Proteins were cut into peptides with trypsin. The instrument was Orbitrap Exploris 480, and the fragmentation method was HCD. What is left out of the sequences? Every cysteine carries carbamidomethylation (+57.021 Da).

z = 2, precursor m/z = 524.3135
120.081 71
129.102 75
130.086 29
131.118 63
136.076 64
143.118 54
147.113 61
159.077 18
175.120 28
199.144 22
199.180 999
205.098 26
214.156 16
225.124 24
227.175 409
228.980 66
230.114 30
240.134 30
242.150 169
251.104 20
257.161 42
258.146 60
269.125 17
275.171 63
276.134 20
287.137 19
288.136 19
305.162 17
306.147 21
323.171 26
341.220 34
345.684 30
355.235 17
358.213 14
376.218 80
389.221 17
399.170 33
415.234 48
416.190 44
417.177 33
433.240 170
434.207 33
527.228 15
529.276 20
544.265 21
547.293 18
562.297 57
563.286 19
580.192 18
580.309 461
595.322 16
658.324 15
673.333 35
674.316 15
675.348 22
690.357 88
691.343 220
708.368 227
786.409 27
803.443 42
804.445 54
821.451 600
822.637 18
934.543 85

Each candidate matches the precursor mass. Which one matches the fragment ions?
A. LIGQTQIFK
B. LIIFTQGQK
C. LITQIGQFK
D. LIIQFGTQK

It is D, LIIQFGTQK. The b and y ions that match come to 4 for A, 6 for B, 5 for C and 9 for D.

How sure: confident
What each peak is:
147.11  y1
275.17  y2
376.22  y3
433.24  y4
580.31  y5
708.37  y6
821.45  y7
934.54  y8
227.18  b2
129.10  y1-H2O
130.09  y1-NH3
257.16  y2-H2O
258.15  y2-NH3
415.23  y4-H2O
562.30  y5-H2O
563.29  y5-NH3
690.36  y6-H2O
691.34  y6-NH3
345.68  y6-H2O 2+
803.44  y7-H2O
199.18  a2
159.08  int(GT)
205.10  int(FG)
214.16  int(IQ-CO)
230.11  int(TQ)
242.15  int(IQ)
269.13  int(GTQ-H2O)
276.13  int(QF)
287.14  int(GTQ)
288.14  int(FGT-H2O)
306.15  int(FGT)
355.24  int(IIQ)
389.22  int(IQF)
120.08  F immonium